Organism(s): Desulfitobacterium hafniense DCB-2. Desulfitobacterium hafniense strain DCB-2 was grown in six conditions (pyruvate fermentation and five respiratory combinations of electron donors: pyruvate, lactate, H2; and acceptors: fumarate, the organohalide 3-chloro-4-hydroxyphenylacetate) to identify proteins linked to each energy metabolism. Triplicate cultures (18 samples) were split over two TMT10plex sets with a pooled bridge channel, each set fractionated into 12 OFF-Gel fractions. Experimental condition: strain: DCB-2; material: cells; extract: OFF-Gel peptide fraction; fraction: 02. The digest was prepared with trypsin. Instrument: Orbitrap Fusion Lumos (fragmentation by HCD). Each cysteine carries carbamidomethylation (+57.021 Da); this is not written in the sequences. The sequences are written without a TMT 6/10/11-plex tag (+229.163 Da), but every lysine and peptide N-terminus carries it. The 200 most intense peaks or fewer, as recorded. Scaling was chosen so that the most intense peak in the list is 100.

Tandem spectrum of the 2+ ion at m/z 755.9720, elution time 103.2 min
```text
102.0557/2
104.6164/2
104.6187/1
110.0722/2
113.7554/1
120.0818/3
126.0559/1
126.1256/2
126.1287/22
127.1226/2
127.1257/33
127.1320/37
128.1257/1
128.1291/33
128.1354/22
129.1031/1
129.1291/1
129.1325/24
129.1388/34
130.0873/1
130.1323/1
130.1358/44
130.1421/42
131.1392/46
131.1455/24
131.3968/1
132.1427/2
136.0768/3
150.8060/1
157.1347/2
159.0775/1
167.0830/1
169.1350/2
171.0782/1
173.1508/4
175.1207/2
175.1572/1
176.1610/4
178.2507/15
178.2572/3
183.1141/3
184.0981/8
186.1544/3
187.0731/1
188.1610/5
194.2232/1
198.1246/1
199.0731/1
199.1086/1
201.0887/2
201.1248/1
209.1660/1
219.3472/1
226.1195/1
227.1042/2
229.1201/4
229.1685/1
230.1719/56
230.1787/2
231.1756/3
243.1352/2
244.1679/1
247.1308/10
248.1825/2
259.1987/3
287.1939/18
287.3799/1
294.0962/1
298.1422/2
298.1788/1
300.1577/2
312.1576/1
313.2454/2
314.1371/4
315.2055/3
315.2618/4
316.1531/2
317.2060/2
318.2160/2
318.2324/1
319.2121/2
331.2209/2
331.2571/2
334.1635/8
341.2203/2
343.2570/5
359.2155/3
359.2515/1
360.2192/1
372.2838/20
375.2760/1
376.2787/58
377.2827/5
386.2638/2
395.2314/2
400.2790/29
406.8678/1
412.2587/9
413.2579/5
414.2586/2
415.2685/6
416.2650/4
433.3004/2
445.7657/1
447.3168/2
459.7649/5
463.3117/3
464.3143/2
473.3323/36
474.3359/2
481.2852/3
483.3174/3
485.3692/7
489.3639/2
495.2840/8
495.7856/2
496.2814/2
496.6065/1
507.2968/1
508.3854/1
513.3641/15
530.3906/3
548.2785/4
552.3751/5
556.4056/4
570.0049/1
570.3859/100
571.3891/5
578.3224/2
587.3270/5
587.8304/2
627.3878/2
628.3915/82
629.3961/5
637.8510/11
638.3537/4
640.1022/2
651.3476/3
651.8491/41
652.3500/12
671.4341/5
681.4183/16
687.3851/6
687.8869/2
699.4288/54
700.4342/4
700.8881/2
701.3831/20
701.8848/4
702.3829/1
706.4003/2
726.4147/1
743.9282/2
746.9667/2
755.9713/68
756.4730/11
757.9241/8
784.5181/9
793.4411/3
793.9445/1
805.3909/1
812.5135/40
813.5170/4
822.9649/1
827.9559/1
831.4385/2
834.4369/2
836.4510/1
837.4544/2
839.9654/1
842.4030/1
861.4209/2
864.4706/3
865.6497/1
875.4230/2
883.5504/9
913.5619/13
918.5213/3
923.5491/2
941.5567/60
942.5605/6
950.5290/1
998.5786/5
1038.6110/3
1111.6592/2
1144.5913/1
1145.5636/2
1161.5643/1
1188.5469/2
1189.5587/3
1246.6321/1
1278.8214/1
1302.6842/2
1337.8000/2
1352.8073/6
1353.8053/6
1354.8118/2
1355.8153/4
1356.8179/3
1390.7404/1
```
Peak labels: 376.28 is y1, 473.33 is y2, 570.39 is y3, 883.55 is y6, 998.58 is y7, 1111.66 is y8, 287.19 is b1, 400.28 is b2, 513.36 is b3, 628.39 is b4, 699.43 is b5, 812.51 is b6, 941.56 is b7, 1038.61 is b8, 359.25 is y1-NH3, 552.38 is y3-H2O, 681.42 is b5-H2O, 923.55 is b7-H2O, 259.20 is a1, 372.28 is a2, 485.37 is a3, 671.43 is a5, 784.52 is a6, 913.56 is a7, 746.97 is parent-H2O 2+, 755.97 is parent 2+, 159.08 is int DA-CO, 187.07 is int DA, 199.11 is int EP-CO, 201.12 is int LD-CO, 227.10 is int EP, 229.12 is int LD, 243.14 is int LE, 300.16 is int LDA, 102.06 is imm. E, 230.17 is tag ion, 126.13 is reporter ion, 126.13 is reporter ion, 127.12 is reporter ion, 127.13 is reporter ion, 127.13 is reporter ion, 128.13 is reporter ion, 128.13 is reporter ion, 128.14 is reporter ion, 129.13 is reporter ion, 129.13 is reporter ion, 129.14 is reporter ion, 130.13 is reporter ion, 130.14 is reporter ion, 130.14 is reporter ion, 131.14 is reporter ion, 131.15 is reporter ion, 132.14 is reporter ion isotope, 231.18 is tag ion isotope, 377.28 is y1 isotope, 474.34 is y2 isotope, 571.39 is y3 isotope, 629.40 is b4 isotope, 700.43 is b5 isotope, 756.47 is parent 2+ isotope, 813.52 is b6 isotope, 942.56 is b7 isotope
Potential peptides:
1. GLLDALEPPK	99%
Matched intensity: 73%
Bond coverage: 9 of 9
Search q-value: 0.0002
Protein's organism: Desulfitobacterium hafniense
Precursor neutral mass: 1509.929 Da